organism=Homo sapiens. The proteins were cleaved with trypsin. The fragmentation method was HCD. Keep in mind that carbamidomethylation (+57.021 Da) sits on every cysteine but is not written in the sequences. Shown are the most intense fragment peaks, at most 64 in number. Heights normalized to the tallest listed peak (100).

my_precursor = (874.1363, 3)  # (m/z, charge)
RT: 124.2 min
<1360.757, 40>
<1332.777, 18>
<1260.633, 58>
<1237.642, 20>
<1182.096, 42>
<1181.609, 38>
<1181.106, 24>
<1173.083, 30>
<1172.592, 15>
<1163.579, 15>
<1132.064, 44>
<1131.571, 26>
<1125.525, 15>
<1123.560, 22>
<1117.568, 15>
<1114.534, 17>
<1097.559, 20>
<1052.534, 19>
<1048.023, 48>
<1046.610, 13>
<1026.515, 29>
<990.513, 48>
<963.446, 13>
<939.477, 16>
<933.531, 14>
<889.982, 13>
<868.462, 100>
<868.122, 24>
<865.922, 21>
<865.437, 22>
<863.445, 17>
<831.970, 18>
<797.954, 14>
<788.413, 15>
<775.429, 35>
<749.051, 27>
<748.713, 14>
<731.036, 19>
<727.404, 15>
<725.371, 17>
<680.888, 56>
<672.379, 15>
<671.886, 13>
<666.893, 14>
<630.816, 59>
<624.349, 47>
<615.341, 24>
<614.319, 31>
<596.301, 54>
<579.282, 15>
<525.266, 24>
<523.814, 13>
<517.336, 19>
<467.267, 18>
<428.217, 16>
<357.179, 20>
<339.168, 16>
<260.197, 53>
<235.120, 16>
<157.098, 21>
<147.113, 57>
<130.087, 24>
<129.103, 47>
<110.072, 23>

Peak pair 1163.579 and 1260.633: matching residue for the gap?
The step is 97.054; proline (P) has residue mass 97.053 and matches it.

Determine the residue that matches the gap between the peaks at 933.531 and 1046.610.
Taking the difference yields 113.079, in agreement with leucine or isoleucine (L/I), residue mass 113.084.

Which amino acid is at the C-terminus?
K = lysine.

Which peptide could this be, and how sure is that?
QELGRVIHLSNLPHSGYSDSAVLK - almost certain

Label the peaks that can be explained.
immonium H = 110.072 | y1-H2O = 129.103 | y1-NH3 = 130.087 | y1 = 147.113 | int PH = 235.120 | y2 = 260.197 | b4 = 428.217 | b8++ = 467.267 | y5 = 517.336 | b9++ = 523.814 | y6-NH3 = 615.341 | b11++ = 624.349 | y12++ = 630.816 | b12-H2O++ = 671.886 | b12-NH3++ = 672.379 | b12++ = 680.888 | b14++ = 797.954 | y8-NH3 = 865.437 | parent-H2O+++ = 868.122 | parent-NH3+++ = 868.462 | b8 = 933.531 | y9 = 939.477 | y10 = 1026.515 | b9 = 1046.610 | b19++ = 1052.534 | b21++ = 1131.571 | b21++ 13C = 1132.064 | y11 = 1163.579 | b22-NH3++ = 1172.592 | b22++ = 1181.106 | b22++ 13C = 1181.609 | b23++ = 1237.642 | y12 = 1260.633 | a12 = 1332.777 | b12 = 1360.757